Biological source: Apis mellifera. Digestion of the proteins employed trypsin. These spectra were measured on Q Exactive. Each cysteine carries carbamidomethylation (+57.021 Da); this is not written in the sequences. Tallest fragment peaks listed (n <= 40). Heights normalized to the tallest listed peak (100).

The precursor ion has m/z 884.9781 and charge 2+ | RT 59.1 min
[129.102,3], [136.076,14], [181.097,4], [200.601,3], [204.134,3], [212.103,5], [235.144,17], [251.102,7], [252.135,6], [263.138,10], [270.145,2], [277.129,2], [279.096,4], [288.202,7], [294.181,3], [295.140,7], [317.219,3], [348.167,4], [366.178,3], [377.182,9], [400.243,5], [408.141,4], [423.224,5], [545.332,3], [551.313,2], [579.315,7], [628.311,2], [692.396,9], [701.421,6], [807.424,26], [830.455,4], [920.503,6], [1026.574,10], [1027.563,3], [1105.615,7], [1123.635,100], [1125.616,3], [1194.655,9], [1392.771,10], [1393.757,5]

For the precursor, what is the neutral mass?
The calculation (m/z − 1.00728) × 2 returns 1767.942 Da.

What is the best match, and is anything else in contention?
YVNPTAPPVEGVIDIGK
Chance of being right: 99%
Competing matches: none

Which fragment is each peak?
ion	m/z
y1-H2O	129.102
imm(Y)	136.076
y2	204.134
internal NP	212.103
a2	235.144
internal PTA-H2O	252.135
b2	263.138
internal PTA	270.145
internal PPV	294.181
y3	317.219
b3	377.182
internal PPVE	423.224
y5	545.332
internal PPVEGV	579.315
b6-H2O	628.311
y7	701.421
y8	830.455
y10	1026.574
y11-H2O	1105.615
y11	1123.635
y12	1194.655
y14	1392.771

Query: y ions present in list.
y2, y3, y5, y7, y8, y10, y11, y12 and y14.